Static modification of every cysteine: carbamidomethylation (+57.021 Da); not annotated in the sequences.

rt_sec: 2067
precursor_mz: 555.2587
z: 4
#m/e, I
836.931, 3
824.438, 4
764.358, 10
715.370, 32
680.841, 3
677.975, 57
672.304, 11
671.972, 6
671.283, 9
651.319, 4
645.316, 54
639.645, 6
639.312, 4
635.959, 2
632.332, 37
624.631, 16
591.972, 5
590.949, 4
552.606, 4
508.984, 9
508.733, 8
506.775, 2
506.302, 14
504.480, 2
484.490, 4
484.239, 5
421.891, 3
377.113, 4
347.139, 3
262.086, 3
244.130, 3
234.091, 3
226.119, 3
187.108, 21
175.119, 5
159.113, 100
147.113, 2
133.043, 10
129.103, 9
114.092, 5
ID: SVCTDKPS(+79.97)PGERPSLSQHR
ID confidence: good, 90%
Modified residues: phosphorylation on S8 | Share of listed intensity explained: 69% | Cleavages seen: 8 of 18 | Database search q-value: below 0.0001 | Protein match: Adhesion G protein-coupled receptor B2 (ADGRB2, O60241) | Precursor neutral mass: 2217.006 Da | Residues whose order the peaks leave open: S1-V2, P7-S8, P9-R12, P13-H18
Marked peaks: 175.119 = y1+ +R, 824.438 = y7+, 632.332 = y11++, 421.891 = y11+++, 764.358 = y13++ +PS(+79.97), 552.606 = y14+++ +K, 590.949 = y15+++ +D, 624.631 = y16+++ +T, 677.975 = y17+++ +C, 508.733 = y17++++, 187.108 = b2+ +SV, 347.139 = b3+ +C, 715.370 = y13-H3PO4++, 836.931 = y15-H3PO4++, 159.113 = a2+, 234.091 = internal CT-CO, 244.130 = internal DK, 262.086 = internal CT, 377.113 = internal CTD, 133.043 = Imm-C(cam), 508.984 = y17++++ isotope

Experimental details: Taxon: Homo sapiens. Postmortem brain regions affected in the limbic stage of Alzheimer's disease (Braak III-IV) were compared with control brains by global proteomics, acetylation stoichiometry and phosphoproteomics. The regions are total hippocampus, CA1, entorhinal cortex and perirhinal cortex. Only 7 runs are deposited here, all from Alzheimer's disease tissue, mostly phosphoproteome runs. The sample: material: brain tissue, entorhinal cortex; clinical group: Alzheimer's disease (Braak stage III-IV); extract: Fe(III)-IMAC phosphopeptide enrichment. The digesting enzyme was trypsin. Run on Q Exactive HF, fragmented with HCD.